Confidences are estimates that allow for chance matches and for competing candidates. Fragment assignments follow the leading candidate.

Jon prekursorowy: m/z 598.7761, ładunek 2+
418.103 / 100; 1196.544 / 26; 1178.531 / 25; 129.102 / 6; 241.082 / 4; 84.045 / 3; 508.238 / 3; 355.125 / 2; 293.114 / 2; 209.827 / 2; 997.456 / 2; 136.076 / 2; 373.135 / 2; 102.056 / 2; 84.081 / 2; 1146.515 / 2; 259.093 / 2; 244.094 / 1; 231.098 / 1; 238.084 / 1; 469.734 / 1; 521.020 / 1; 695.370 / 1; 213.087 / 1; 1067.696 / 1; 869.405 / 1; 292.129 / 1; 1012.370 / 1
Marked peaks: y5 695.370, y7²⁺ 469.734, b2 259.093, b3 373.135, b8²⁺ 508.238, y2-H2O 292.129, y2-NH3 293.114, b2-H2O 241.082, b3-H2O 355.125, b7-H2O 869.405, b8-H2O 997.456, a1 102.056, a2 231.098, prec 1196.544, imm E-H2O 84.045, imm K-NH3 84.081, imm Y 136.076
Interpretation: EENEEKKQY
Confidence: fairly high
Molecular formula: C50H77N13O21 | Calculated mass: 1195.5357 Da | Precursor error: +1.6 ppm | Share of listed intensity explained: 29% | Cleavages seen: 4 of 8 | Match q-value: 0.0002 | From protein: FERM domain-containing protein 6 (FRMD6, Q96NE9) | Location: 338-346 | Order not shown by the fragments: E5-Q8

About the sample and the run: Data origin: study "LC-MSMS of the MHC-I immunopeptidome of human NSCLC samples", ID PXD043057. The material is from Homo sapiens. Data were acquired on peptides that had not been treated with a protease. Mass spectrometer: orbitrap.